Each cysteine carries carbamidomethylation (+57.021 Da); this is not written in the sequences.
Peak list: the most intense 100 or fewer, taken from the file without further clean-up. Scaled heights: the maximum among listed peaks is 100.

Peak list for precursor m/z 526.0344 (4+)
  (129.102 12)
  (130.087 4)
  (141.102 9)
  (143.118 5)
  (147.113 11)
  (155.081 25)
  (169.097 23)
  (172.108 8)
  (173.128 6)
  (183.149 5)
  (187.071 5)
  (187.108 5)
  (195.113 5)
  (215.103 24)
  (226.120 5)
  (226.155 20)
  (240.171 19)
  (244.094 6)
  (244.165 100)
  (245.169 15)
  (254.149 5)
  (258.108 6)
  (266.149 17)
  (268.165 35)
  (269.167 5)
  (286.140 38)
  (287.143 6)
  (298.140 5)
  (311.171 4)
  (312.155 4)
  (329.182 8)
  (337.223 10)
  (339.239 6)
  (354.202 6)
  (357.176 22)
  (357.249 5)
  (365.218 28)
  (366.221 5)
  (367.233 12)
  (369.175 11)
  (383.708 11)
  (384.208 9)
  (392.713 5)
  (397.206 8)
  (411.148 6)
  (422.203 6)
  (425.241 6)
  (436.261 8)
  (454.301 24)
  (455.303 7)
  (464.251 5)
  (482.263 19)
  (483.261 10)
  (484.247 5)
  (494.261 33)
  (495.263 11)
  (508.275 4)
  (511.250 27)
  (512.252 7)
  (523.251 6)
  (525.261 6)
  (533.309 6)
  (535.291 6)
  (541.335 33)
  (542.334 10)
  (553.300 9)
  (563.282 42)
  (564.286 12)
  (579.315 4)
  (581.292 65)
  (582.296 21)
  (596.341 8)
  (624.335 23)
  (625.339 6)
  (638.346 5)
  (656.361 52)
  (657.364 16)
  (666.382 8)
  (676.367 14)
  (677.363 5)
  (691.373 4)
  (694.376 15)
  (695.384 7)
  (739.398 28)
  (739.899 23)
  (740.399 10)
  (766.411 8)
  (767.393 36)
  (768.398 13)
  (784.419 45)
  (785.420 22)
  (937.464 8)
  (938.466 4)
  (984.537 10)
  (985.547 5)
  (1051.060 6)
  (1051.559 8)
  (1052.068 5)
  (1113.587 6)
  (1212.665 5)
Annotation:
ion	m/z
y1 +K	147.113
y2 +P	244.165
y3 +L	357.249
y4 +P	454.301
y5 +S	541.335
y6 +D	656.361
y7 +Q	784.419
y7(2+)	392.713
y9 +SI	984.537
y10 +E	1113.587
y14(2+)	739.398
b2 +VD	215.103
b3 +A	286.140
b4 +A	357.176
b6 +PG	511.250
b7 +I	624.335
y1-H2O	129.102
y1-NH3	130.087
y2-H2O	226.155
y3-H2O	339.239
y6-H2O	638.346
y7-H2O	766.411
y7-NH3	767.393
y7-H2O(2+)	383.708
a2	187.108
a4	329.182
a7	596.341
prec(2+)	1051.060
AP-CO internal	141.102
PG internal	155.081
AP internal	169.097
DA internal	187.071
PP internal	195.113
APG internal	226.120
QD internal	244.094
DAA internal	258.108
PPA internal	266.149
PGI internal	268.165
PGIP internal	365.218
PAVE internal	397.206
PPAVE internal	494.261
PGIPPA internal	533.309
PPAVES internal	581.292
y2 13C	245.169
PGI internal 13C	269.167
b3 13C	287.143
PGIP internal 13C	366.221
y7-H2O(2+) 13C	384.208
y4 13C	455.303
PPAVE internal 13C	495.263
b6 13C	512.252
y5 13C	542.334
PPAVES internal 13C	582.296
b7 13C	625.339
y6 13C	657.364
y14(2+) 13C	739.899
y14(2+) 13C2	740.399
y7-NH3 13C	768.398
y7 13C	785.420
y9 13C	985.547
prec(2+) 13C	1051.559
prec(2+) 13C2	1052.068
Interpretation: VDAAPGIPPAVESIQDSPLPK
Certainty: firm, 99%
Calculated mass: 2100.1103 Da | Mass error: -0.9 ppm | From protein: Tubulin-specific chaperone C (TBCC, Q15814) | Neutral mass: 2100.108 Da | Order taken from the database: V1-D2, P5-G6, P8-V11, S13-I14

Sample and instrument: The sample was sourced from Homo sapiens. Digest: trypsin. Fragmentation = HCD.